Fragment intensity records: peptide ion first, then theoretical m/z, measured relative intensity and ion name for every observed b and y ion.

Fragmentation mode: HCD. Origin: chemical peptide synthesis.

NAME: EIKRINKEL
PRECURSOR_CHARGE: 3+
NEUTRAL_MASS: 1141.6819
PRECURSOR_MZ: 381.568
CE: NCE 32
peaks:
ion at 132.102, 62 = y(1); ion at 243.134, 38 = b(2); ion at 261.145, 1 = y(2); ion at 320.711, 21 = b(5)++; ion at 377.732, 13 = b(6)++
ion at 386.737, 14 = y(6)++; ion at 389.239, 5 = y(3); ion at 441.780, 43 = b(7)++; ion at 450.785, 46 = y(7)++; ion at 503.282, 5 = y(4)
ion at 506.301, 100 = b(8)++; ion at 527.330, 3 = b(4); ion at 616.366, 1 = y(5); ion at 640.414, 34 = b(5); ion at 754.457, 21 = b(6)
ion at 772.468, 4 = y(6); ion at 882.552, 3 = b(7); ion at 900.562, 3 = y(7)
$$$$

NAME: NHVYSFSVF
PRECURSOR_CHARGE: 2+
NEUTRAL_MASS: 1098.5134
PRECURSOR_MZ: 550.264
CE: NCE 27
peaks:
ion at 166.086, 100 = y(1); ion at 252.109, 4 = b(2); ion at 265.155, 9 = y(2); ion at 351.178, 12 = b(3); ion at 418.190, 6 = b(7)++
ion at 514.241, 7 = b(4); ion at 601.273, 6 = b(5); ion at 748.341, 9 = b(6); ion at 749.350, 3 = y(6); ion at 835.373, 23 = b(7)
ion at 934.442, 21 = b(8)
$$$$

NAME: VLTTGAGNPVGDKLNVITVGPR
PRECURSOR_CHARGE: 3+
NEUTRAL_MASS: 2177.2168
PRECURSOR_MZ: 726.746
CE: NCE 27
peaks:
ion at 175.119, 1 = y(1); ion at 213.160, 49 = b(2); ion at 272.172, 1 = y(2); ion at 314.207, 11 = b(3); ion at 329.193, 8 = y(3)
ion at 428.256, 4 = y(8)++; ion at 428.262, 4 = y(4); ion at 472.277, 3 = b(5); ion at 529.309, 11 = y(5); ion at 543.314, 3 = b(6)
ion at 548.846, 3 = y(10)++; ion at 600.335, 1 = b(7); ion at 606.359, 1 = y(11)++; ion at 634.870, 6 = y(12)++; ion at 642.393, 10 = y(6)
ion at 714.378, 2 = b(8); ion at 719.388, 3 = b(15)++; ion at 732.930, 46 = y(14)++; ion at 741.462, 4 = y(7); ion at 789.952, 7 = y(15)++
ion at 811.431, 1 = b(9); ion at 818.462, 34 = y(16)++; ion at 853.981, 16 = y(17)++; ion at 855.505, 9 = y(8); ion at 882.492, 67 = y(18)++
ion at 933.016, 44 = y(19)++; ion at 968.589, 4 = y(9); ion at 983.539, 100 = y(20)++; ion at 1040.081, 6 = y(21)++; ion at 1268.732, 5 = y(12)
ion at 1464.853, 4 = y(14)
$$$$

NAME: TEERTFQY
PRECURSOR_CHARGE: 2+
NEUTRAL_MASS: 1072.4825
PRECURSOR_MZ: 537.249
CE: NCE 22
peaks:
ion at 182.081, 96 = y(1); ion at 231.098, 49 = b(2); ion at 310.140, 22 = y(2); ion at 382.682, 9 = b(6)++; ion at 446.712, 72 = b(7)++
ion at 516.241, 6 = b(4); ion at 617.289, 12 = b(5); ion at 714.357, 11 = y(5); ion at 764.357, 68 = b(6); ion at 843.400, 72 = y(6)
ion at 892.416, 100 = b(7)
$$$$